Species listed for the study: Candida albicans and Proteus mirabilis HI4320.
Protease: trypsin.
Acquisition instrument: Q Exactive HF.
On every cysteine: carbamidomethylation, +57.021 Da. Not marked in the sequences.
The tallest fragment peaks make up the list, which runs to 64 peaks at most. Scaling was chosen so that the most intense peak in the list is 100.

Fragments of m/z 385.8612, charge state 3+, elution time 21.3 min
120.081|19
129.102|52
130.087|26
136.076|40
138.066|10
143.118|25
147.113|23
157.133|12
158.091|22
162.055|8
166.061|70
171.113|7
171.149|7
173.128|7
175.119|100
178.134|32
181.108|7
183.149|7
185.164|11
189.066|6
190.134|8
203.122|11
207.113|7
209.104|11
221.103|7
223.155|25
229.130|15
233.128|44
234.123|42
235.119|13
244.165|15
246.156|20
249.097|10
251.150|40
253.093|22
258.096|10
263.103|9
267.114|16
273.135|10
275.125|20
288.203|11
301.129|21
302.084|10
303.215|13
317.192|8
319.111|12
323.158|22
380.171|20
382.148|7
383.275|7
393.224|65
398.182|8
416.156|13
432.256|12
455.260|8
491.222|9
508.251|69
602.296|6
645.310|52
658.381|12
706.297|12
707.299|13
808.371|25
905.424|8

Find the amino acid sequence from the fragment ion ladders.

Precursor (3+) at m/z 385.8612: neutral mass 1154.562 Da.

y series, reading in from the C-terminus, initial value water plus a proton (19.018):
y1 175.119: +156.101 = R
y2 246.156: +71.037 = A
y3 393.224: +147.068 = F
y4 508.251: +115.027 = D
y5 645.310: +137.059 = H
y6 808.371: +163.061 = Y
y7 905.424: +97.053 = P
What remains between the final y ion and the whole peptide (MH+)? 250.15 = tentatively H + L/I, order unknown

Result: {250.15}PYHDFAR, incomplete where a mass is shown.

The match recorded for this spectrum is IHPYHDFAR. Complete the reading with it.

250.15 Da is IH, whose residues add up to 250.143.
Total: 1154.562 Da calculated, 1154.562 Da from the precursor.

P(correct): 99%
Ion assignments: [(175.119, "y1"), (246.156, "y2"), (393.224, "y3"), (508.251, "y4"), (645.310, "y5"), (323.158, "y5++"), (808.371, "y6"), (905.424, "y7"), (251.150, "b2"), (158.091, "y1-NH3"), (229.130, "y2-NH3"), (491.222, "y4-NH3"), (223.155, "a2"), (235.119, "int. HP"), (253.093, "int. HD"), (263.103, "int. DF"), (273.135, "int. YH-CO"), (301.129, "int. YH"), (398.182, "int. HPY"), (416.156, "int. YHD"), (120.081, "F immonium"), (136.076, "Y immonium")]